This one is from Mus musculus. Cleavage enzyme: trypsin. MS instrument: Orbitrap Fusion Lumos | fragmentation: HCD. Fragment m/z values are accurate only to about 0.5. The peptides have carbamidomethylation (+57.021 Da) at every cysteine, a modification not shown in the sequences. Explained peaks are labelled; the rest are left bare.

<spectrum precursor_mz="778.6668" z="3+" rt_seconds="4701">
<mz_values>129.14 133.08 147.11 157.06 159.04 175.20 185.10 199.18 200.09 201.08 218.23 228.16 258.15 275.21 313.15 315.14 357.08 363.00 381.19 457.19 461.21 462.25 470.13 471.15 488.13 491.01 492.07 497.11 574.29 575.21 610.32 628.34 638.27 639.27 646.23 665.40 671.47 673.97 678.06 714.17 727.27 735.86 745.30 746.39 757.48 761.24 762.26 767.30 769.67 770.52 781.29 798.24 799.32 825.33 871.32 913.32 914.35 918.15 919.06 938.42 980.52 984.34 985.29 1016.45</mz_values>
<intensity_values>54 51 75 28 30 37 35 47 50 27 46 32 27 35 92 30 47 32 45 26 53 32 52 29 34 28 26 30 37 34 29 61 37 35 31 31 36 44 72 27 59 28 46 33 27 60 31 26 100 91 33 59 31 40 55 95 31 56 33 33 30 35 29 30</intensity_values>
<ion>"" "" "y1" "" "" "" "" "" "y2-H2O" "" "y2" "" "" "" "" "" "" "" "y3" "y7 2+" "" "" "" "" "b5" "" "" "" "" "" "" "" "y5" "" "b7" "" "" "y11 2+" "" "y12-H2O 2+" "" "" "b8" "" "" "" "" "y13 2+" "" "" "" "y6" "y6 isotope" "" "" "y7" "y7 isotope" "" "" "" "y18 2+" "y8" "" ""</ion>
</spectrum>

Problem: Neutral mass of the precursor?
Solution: Subtract 1.00728 from the m/z and multiply the result by 3: 2332.979 Da.

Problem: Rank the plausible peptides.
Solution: SGTELSAVGSVCSDADCQEYAK, probability 99%